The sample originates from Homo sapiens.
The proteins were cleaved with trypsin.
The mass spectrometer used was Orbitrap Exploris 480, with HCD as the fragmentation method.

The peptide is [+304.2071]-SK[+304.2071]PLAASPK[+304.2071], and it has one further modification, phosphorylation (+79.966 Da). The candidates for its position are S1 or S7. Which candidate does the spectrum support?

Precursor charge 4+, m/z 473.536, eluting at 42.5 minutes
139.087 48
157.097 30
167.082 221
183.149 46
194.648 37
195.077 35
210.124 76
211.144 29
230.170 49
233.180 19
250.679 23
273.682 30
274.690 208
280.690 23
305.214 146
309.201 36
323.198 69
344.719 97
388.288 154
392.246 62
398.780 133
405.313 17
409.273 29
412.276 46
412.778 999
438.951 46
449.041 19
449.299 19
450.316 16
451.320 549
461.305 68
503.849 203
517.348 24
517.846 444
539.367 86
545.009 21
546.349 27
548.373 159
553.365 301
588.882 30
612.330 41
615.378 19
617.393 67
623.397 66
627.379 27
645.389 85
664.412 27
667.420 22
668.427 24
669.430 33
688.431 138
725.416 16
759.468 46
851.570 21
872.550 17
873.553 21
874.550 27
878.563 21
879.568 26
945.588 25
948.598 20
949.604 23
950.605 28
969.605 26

Looking at b(2) 2+ at 412.778, b(4) 2+ at 517.846 and b(5) 2+ at 553.365, the match is with S7, not with S1. The residue carrying it is S7: [+304.2071]-SK[+304.2071]PLAAS[+79.9663]PK[+304.2071].

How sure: confident, 99%
Ion assignments:
183.149 → internal-PL-CO
211.144 → internal-PL
274.690 → y(2) 2+
305.214 → intact tag
309.201 → y(3)-H3PO4 2+
344.719 → y(4)-H3PO4 2+
392.246 → b(1)
412.778 → b(2) 2+
449.041 → prec-H3PO4 4+
451.320 → y(1)
461.305 → b(3) 2+
517.846 → b(4) 2+
548.373 → y(2)
553.365 → b(5) 2+
588.882 → b(6) 2+
617.393 → y(3)-H3PO4
623.397 → b(7)-H3PO4 2+
688.431 → y(4)-H3PO4
759.468 → y(5)-H3PO4
872.550 → y(6)-H3PO4
969.605 → y(7)-H3PO4